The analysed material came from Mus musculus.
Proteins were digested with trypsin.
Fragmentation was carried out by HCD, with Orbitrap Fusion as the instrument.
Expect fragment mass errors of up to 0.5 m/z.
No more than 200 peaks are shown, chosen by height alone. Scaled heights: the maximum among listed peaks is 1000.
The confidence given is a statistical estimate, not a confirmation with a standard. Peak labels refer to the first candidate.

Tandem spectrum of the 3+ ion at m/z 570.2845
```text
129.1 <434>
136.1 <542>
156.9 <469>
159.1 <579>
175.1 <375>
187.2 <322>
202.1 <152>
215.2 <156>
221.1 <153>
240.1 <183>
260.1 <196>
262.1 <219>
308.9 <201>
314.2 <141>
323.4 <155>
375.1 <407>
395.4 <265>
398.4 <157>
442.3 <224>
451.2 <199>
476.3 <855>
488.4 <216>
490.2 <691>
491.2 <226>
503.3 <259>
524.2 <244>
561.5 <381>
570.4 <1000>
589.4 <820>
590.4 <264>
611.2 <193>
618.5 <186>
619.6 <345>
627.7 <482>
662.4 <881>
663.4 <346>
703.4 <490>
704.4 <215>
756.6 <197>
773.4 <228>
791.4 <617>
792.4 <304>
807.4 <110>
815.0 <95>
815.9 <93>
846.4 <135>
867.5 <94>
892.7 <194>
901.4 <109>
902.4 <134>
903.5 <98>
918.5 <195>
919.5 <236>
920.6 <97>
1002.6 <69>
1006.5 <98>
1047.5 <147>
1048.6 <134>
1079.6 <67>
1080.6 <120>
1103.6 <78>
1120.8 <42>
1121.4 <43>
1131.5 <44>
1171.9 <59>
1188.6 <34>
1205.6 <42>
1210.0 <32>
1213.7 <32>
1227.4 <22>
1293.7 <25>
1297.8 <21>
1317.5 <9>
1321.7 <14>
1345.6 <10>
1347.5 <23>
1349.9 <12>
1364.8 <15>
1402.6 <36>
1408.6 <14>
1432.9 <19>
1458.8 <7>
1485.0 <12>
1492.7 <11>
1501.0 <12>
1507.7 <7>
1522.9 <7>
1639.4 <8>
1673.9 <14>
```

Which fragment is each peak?
175.1 (y1 +R) | 262.1 (y2 +S) | 375.1 (y3 +L) | 476.3 (y4 +T) | 662.4 (y5 +W) | 791.4 (y6 +E) | 919.5 (y7 +Q) | 1006.5 (y8 +S) | 490.2 (b4) | 589.4 (b5 +V) | 703.4 (b6 +N) | 395.4 (b7(2+) +S) | 918.5 (b8 +Q) | 1047.5 (b9 +E) | 524.2 (b9(2+)) | 902.4 (y7-NH3) | 129.1 (a1) | 1205.6 (a10) | 773.4 (y6-H2O or b7-NH3) | 901.4 (b8-NH3 or y7-H2O) | 159.1 (imm. W) | 491.2 (b4 iso1) | 590.4 (b5 iso1) | 663.4 (y5 iso1) | 704.4 (b6 iso1) | 792.4 (y6 iso1) | 903.5 (y7-NH3 iso1) | 920.6 (y7 iso1)

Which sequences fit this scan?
{"RDAFVNSQEWTLSR": 0.99}